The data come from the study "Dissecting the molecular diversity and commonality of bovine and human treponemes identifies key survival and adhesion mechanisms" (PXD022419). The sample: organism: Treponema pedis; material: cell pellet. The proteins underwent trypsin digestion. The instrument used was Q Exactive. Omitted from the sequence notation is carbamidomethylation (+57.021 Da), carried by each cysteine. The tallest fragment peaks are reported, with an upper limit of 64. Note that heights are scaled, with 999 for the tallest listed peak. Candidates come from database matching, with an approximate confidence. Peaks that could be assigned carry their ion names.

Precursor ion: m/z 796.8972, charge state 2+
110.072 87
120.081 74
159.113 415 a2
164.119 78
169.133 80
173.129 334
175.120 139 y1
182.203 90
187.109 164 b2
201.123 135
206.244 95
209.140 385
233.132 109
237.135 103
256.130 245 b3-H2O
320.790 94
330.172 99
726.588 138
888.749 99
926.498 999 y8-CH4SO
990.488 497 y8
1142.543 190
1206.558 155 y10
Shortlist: {"SVSISEPIVEM[Oxidation]TER": "90%"}
Theoretical neutral mass: 1591.7763 Da
Mass error: +2.2 ppm
Backbone bonds with an ion: 4 of 13
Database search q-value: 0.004
Source protein: Flagellar motor switch protein FliN (fliY, S6A827)
Residues: 65-78
Observed mass: 1591.780 Da